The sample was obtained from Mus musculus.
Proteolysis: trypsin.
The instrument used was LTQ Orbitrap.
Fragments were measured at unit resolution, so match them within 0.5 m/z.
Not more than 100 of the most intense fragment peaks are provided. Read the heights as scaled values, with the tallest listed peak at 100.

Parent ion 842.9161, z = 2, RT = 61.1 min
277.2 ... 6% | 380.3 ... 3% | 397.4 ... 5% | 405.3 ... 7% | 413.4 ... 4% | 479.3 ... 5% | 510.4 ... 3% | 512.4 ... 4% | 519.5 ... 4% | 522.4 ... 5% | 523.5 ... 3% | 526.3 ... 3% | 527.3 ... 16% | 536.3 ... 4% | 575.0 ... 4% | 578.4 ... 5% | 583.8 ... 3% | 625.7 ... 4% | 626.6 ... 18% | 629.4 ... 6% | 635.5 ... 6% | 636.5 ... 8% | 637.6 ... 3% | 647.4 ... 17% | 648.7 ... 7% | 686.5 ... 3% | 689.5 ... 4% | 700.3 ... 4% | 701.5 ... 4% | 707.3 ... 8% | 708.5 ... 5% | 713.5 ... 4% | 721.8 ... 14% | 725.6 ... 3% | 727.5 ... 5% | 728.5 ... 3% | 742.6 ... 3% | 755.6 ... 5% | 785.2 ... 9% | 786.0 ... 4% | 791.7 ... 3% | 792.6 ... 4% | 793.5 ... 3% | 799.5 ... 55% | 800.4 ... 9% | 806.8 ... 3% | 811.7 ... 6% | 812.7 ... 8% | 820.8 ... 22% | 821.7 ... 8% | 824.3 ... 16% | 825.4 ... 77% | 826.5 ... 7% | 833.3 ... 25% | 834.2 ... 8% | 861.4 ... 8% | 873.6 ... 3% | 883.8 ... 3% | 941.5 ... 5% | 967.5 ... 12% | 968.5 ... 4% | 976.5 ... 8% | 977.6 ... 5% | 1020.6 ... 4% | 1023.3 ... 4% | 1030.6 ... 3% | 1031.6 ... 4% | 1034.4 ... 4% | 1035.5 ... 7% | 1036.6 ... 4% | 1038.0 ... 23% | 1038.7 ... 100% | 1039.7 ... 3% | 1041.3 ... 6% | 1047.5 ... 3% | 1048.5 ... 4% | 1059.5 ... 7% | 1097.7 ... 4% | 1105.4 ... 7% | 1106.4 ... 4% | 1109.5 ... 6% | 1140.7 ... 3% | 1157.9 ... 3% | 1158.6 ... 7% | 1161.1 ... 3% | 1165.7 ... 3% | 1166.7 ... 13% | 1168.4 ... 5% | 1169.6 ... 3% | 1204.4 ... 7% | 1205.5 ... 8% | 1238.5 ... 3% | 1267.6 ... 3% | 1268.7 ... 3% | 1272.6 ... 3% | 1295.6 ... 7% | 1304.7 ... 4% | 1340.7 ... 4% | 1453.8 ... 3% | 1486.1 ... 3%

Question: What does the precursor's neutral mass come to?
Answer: 1683.818 Da; that is (m/z − 1.00728) times 2.

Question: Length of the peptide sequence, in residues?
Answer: 14 amino acid residues.

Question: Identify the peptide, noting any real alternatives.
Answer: EIFEQPESVVNTMR(+6.02)
Posterior probability: 99%

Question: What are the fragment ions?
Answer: 413.4 [y3]; 527.3 [y4]; 626.6 [y5]; 725.6 [y6]; 941.5 [y8]; 1038.7 [y9]; 1166.7 [y10]; 721.8 [y12 2+]; 647.4 [b5]; 873.6 [b7]; 1059.5 [b9]; 1158.6 [b10]; 1272.6 [b11]; 510.4 [y4-NH3]; 1020.6 [y9-H2O]; 629.4 [b5-H2O]; 727.5 [b6-NH3]; 1140.7 [b10-H2O]; 728.5 [b6-NH3 M+1]; 1039.7 [y9 M+1]

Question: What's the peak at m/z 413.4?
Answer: Ion: y3. m/z: 413.4. Corresponds to the last 3 residues (TMR), charge 1+.

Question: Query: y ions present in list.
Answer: y3, y4, y5, y6, y8, y9, y10 and y12.

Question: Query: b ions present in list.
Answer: b5, b7, b9, b10 and b11.

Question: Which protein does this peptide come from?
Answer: Glutamine--fructose-6-phosphate aminotransferase [isomerizing] 1 (Gfpt1, P47856), residues 344 to 357.